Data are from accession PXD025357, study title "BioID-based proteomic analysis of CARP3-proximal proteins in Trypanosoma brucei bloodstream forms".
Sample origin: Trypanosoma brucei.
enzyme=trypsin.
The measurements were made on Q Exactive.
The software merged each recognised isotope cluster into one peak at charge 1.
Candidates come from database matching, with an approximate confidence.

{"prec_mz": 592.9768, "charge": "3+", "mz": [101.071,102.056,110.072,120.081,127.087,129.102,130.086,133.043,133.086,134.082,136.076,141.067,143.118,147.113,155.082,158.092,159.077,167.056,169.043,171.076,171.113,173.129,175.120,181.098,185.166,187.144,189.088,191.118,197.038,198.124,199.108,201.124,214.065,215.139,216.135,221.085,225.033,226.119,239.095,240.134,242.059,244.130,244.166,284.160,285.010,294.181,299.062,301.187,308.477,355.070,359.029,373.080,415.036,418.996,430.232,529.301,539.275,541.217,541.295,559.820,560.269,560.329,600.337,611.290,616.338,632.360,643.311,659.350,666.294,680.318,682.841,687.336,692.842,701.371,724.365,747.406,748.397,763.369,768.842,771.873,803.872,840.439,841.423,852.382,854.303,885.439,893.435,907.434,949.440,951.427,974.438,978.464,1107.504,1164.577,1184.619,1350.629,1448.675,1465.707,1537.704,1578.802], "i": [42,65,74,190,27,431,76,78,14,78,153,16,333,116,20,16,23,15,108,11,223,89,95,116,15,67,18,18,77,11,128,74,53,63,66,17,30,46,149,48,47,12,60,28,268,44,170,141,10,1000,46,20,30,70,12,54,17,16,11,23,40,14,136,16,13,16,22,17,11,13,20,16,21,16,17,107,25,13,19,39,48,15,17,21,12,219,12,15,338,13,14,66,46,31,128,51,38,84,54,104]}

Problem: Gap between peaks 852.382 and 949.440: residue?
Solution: The gap comes to 97.058. The residue that fits is proline (P), residue mass 97.053.

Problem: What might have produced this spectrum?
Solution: PTLTSLSKPTGDM(ox)VASR (very strong, 99%)

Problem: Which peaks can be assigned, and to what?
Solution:
mz,ion
158.092,y1-NH3
171.113,a2
175.120,y1
181.098,b2-H2O
199.108,b2
294.181,b3-H2O
539.275,y10(2+)
682.841,y13(2+)
724.365,y14-H2O(2+)
840.439,y16(2+)
852.382,y8
885.439,y9-CH4SO
949.440,y9
1164.577,y11
1465.707,y14
1578.802,y15

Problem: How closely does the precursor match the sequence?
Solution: Compared with the calculated m/z (592.9769), the error amounts to -0.1 ppm.